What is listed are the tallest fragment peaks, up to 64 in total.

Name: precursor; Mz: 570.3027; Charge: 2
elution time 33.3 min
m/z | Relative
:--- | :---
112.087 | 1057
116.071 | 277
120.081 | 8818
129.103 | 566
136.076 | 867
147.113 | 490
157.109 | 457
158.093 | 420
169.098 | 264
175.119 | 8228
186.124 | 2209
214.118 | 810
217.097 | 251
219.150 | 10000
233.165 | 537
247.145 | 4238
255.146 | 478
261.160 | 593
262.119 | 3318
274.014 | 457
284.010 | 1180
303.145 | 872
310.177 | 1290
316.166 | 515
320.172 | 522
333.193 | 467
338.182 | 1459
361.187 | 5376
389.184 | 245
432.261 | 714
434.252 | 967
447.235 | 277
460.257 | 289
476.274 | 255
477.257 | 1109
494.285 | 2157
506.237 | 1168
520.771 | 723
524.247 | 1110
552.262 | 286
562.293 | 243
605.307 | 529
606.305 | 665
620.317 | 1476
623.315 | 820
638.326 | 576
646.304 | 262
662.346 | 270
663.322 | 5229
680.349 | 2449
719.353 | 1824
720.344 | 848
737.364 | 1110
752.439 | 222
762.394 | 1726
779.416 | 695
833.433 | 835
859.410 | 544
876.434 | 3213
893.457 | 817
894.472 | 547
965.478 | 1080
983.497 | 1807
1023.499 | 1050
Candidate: VFNVGEYRR - secure
PTMs: none
Molecular formula: C51H78N16O14
Monoisotopic mass: 1138.5883 Da
Precursor mass error: +2.2 ppm
Bonds covered: 6 of 8
Species: Homo sapiens
Order not shown by the fragments: G5-E6, Y7-R8
Marked peaks: immonium R-NH3 at 112.087, immonium F at 120.081, immonium Y at 136.076, y(1)-H2O at 157.109, y(1)-NH3 at 158.093, y(1) at 175.119, internal NV-CO at 186.124, internal NV at 214.118, a(2) at 219.150, b(2) at 247.145, internal FN at 262.119, internal YR at 320.172, a(3) at 333.193, b(3) at 361.187, a(4) at 432.261, y(7)++ at 447.235, b(4) at 460.257, y(3)-H2O at 476.274, y(3)-NH3 at 477.257, y(3) at 494.285, internal GEYR at 506.237, y(8)++ at 520.771, y(4)-NH3 at 606.305, y(5)-H2O at 662.346, y(5)-NH3 at 663.322, y(5) at 680.349, y(6)-NH3 at 762.394, y(6) at 779.416, y(7)-NH3 at 876.434, y(7) at 893.457, b(8) at 965.478, y(8)-NH3 at 1023.499

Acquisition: Biological source: Homo sapiens. The digestion used trypsin. Fragmentation | HCD.